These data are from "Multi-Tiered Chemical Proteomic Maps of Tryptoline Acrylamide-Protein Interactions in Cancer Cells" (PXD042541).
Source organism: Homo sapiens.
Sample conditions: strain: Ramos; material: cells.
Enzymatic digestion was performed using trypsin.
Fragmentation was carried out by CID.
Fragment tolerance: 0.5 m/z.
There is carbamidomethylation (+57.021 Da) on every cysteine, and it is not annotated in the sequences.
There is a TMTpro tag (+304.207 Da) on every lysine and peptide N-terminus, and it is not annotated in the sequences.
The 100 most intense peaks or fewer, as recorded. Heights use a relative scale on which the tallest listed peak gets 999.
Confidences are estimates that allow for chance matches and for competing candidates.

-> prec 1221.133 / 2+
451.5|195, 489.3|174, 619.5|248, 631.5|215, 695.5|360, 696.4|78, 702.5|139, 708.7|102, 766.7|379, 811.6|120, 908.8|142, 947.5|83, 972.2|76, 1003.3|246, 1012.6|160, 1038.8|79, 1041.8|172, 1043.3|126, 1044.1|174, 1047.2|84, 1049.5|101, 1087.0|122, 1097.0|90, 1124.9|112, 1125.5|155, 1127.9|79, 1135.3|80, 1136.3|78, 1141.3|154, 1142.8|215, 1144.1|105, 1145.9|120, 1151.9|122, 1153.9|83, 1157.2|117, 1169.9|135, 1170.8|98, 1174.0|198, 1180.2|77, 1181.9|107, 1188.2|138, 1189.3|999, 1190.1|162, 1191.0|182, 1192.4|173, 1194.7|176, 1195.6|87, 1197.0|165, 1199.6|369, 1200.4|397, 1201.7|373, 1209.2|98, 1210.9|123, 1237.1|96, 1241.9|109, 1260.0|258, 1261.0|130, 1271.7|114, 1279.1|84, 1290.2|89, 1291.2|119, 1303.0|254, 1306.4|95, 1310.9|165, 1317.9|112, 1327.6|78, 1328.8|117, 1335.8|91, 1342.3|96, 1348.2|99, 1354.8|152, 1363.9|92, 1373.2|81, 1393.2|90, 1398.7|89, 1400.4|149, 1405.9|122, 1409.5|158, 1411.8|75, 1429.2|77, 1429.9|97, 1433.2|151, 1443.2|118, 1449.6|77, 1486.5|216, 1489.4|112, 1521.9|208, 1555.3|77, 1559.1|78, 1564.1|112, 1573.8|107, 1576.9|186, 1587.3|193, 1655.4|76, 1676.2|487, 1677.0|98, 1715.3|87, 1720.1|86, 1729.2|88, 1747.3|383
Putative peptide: YDVETETWTFVAPM(+15.99)K
ID confidence: near certain, 99%
Next best: -
Elemental formula: C100[13C]14H171N19[15N]4O33S
Calculated mass: 2440.2481 Da
Matched intensity: 18%
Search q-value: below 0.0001
Protein: Kelch-like ECH-associated protein 1 (KEAP1, Q14145)
Location: 537-551
Precursor neutral mass: 2440.251 Da
Peak labels:
| m/z | ion |
|---|---|
| 451.5 | y1+ |
| 695.5 | y3+ |
| 766.7 | y4+ |
| 1012.6 | y6+ |
| 811.6 | b4+ |
| 1041.8 | b6+ |
| 1142.8 | b7+ |
| 1328.8 | b8+ |
| 1429.9 | b9+ |
| 1576.9 | b10+ |
| 1676.2 | b11+ |
| 1411.8 | b9-H2O+ |
| 1559.1 | b10-H2O+ |
| 696.4 | y3+ iso1 |
| 1677.0 | b11+ iso1 |